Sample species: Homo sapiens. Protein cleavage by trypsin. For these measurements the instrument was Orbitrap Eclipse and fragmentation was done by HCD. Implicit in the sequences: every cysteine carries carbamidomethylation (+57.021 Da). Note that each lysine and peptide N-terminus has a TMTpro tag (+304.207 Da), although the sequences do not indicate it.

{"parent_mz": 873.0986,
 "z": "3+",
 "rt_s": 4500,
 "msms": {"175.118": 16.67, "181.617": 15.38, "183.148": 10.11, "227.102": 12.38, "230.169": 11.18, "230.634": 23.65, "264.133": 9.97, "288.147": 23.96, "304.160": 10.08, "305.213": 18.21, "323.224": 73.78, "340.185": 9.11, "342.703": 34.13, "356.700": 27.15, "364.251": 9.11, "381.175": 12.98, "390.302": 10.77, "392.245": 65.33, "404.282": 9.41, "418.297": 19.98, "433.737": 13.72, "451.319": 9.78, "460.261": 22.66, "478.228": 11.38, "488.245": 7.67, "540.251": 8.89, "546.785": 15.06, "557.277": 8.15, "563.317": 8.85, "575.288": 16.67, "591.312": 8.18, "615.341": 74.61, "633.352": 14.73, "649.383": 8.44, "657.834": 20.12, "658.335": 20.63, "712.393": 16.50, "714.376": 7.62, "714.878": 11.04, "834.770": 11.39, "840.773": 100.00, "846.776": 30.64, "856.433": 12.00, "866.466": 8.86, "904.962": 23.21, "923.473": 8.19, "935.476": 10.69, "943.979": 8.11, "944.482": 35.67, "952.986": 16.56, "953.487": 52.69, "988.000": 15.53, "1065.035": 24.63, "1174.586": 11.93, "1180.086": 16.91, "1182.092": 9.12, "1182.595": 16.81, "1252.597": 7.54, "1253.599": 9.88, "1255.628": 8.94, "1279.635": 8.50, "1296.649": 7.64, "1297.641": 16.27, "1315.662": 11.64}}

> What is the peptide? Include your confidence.
* SPGS(ph)PPGPELPIETALDDRER (confident, 98%)

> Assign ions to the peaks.
y1 = 175.118, y3^2+ = 230.634, y4^2+ = 288.147, y2 = 304.160, cleaved tag = 305.213, internal PEL = 340.185, a1 = 364.251, internal PGPE = 381.175, b1 = 392.245, y3 = 460.261, internal PPGPE = 478.228, y8^2+ = 488.245, y4-H2O = 557.277, y4 = 575.288, internal PPGPEL = 591.312, b4-H3PO4 = 615.341, y11^2+ = 657.834, y11^2+ 13C = 658.335, b5-H3PO4 = 712.393, y12^2+ = 714.376, y12^2+ 13C = 714.878, b7-H3PO4 = 866.466, y17-H2O^2+ = 943.979, y17-NH3^2+ = 944.482, y17^2+ = 952.986, y11-H2O = 1296.649, y11-NH3 = 1297.641

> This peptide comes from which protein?
Partitioning defective 3 homolog (PARD3, Q8TEW0), residues 692 to 712.

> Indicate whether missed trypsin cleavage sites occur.
Cleavage was missed after R19, for a total of 1.

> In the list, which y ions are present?
y1, y2, y3, y4, y8, y11, y12 and y17.